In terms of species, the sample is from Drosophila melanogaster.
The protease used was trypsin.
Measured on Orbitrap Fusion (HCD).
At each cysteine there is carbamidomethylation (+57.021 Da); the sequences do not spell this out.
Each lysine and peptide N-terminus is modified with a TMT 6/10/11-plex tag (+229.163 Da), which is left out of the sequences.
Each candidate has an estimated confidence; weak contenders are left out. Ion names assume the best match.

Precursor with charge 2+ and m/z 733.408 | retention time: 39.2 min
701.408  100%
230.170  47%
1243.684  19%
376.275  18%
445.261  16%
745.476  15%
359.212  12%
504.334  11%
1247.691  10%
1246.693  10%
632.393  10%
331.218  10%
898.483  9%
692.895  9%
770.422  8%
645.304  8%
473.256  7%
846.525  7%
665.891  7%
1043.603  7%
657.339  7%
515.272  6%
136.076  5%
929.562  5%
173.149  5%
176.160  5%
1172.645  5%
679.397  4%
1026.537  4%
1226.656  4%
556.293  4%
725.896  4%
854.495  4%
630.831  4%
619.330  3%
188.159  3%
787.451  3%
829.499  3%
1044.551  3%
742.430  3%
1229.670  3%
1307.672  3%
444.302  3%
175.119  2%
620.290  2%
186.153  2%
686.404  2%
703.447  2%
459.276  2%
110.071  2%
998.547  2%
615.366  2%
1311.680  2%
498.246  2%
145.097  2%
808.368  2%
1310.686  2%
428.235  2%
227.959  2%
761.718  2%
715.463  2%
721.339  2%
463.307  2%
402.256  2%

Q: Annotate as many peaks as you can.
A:
m/z 376.275: y1
m/z 504.334: y2
m/z 632.393: y3
m/z 745.476: y4
m/z 846.525: y5
m/z 359.212: b1
m/z 473.256: b2
m/z 620.290: b3
m/z 721.339: b4
m/z 615.366: y3-17
m/z 829.499: y5-17
m/z 929.562: y6-64
m/z 1043.603: y7-64
m/z 556.293: b3-64
m/z 657.339: b4-64
m/z 770.422: b5-64
m/z 898.483: b6-64
m/z 1026.537: b7-64
m/z 331.218: a1
m/z 445.261: a2
m/z 701.408: parent-64^2
m/z 230.170: whole tag

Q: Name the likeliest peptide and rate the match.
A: ENM(ox)TLQQK (99%)

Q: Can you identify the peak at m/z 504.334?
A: m/z 504.334 represents y2, namely the last 2 residues (QK), charge 1+.

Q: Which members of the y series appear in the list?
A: y1, y2, y3, y4 and y5.

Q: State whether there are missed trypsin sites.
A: No missed sites.